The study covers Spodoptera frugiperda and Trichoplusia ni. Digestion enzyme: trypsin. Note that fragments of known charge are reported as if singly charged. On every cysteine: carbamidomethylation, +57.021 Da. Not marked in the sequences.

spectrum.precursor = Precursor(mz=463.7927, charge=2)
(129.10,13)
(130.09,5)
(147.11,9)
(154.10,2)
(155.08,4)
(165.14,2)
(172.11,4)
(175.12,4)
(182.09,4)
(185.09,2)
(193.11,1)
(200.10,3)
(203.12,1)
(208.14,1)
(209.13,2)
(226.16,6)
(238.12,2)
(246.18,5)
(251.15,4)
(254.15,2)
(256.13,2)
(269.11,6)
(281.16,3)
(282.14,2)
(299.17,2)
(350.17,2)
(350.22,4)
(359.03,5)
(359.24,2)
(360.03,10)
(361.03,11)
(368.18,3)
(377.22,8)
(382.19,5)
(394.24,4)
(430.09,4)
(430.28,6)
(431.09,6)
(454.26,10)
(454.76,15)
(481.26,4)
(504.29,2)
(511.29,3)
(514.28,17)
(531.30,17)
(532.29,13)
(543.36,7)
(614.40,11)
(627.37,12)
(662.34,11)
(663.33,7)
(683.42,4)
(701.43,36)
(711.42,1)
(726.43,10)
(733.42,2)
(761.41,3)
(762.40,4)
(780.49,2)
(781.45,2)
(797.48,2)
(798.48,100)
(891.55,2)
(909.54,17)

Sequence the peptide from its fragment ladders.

The 2+ precursor ion, m/z 463.7927, has neutral mass 925.571 Da.

y ions, from the C-terminus, starting at water plus a proton (19.018):
y1 175.12: +156.10 = R
y3 359.24: +184.12 = a gap that may be A + L/I (this step gives no order)
y4 430.28: +71.04 = A
y5 543.36: +113.08 = L/I
y6 614.40: +71.04 = A
y7 701.43: +87.03 = S
y8 798.48: +97.05 = P
The last y ion falls 128.10 short of MH+, which corresponds to K

Result: KPSALA[184.12 Da]R, incomplete where a mass is shown. L is written for L/I.

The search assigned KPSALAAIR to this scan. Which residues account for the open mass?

- AI: calculated 184.121, observed 184.12
Peptide mass: 925.571 Da (calculated).

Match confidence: 99%
Matched peaks: 175.12 -> y1, 208.14 -> b2-H2O, 209.13 -> b2-NH3, 226.16 -> b2, 238.12 -> internal-PSA-H2O, 256.13 -> internal-PSA, 359.24 -> y3, 430.28 -> y4, 511.29 -> internal-PSALAA, 543.36 -> y5, 614.40 -> y6, 683.42 -> y7-H2O, 701.43 -> y7, 781.45 -> y8-NH3, 798.48 -> y8